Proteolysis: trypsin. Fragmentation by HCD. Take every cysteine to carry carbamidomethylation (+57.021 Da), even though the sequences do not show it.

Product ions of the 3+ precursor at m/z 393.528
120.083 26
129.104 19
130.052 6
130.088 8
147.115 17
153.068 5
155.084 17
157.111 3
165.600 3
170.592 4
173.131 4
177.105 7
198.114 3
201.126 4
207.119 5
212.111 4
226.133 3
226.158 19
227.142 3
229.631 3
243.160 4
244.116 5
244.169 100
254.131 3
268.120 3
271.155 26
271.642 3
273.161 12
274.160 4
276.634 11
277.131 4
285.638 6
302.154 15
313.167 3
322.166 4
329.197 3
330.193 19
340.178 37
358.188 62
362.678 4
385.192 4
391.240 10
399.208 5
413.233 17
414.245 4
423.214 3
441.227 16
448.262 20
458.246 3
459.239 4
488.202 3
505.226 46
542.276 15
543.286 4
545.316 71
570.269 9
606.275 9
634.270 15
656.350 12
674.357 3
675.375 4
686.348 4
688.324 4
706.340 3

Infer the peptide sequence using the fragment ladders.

Neutral mass 1177.562 Da (precursor m/z 393.528, 3+).

We read the y series from the C-terminus, starting from water plus a proton (19.018):
y1 147.115: +128.097 = K
y2 244.169: +97.054 = P
y3 391.240: +147.071 = F
y4 448.262: +57.022 = G
y5 545.316: +97.054 = P
y6 674.357: +129.041 = E
Spacing between the final y ion and MH+: 504.21 = an open gap

b ions in order from the N-terminus, measured from a proton (1.007):
b2 271.155: +270.148 = a gap that may be N + R (this step gives no order)
b3 358.188: +87.033 = S
b4 505.226: +147.038 = M(+15.99)
b5 634.270: +129.044 = E

So far the sequence reads [gap 270.148]SM(ox)EPGFPK, with masses in place of the unread parts.

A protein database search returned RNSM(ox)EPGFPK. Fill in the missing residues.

270.148 = RN (calculated 270.144)
Peptide mass: 1177.555 Da (calculated).

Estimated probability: 99%
What each peak is: 120.083 [immonium F]; 129.104 [y1-18]; 130.088 [y1-17]; 147.115 [y1]; 155.084 [int PG]; 170.592 [b3-18^2]; 226.158 [y2-18]; 227.142 [y2-17]; 243.160 [a2]; 244.169 [y2]; 254.131 [b2-17]; 271.155 [b2]; 273.161 [y5^2]; 302.154 [int PGF]; 330.193 [a3]; 340.178 [b3-18]; 358.188 [b3]; 391.240 [y3]; 399.208 [int PGFP]; 441.227 [b4-64]; 448.262 [y4]; 488.202 [b4-17]; 505.226 [b4]; 545.316 [y5]; 570.269 [b5-64]; 606.275 [a5]; 634.270 [b5]; 656.350 [y6-18]; 674.357 [y6]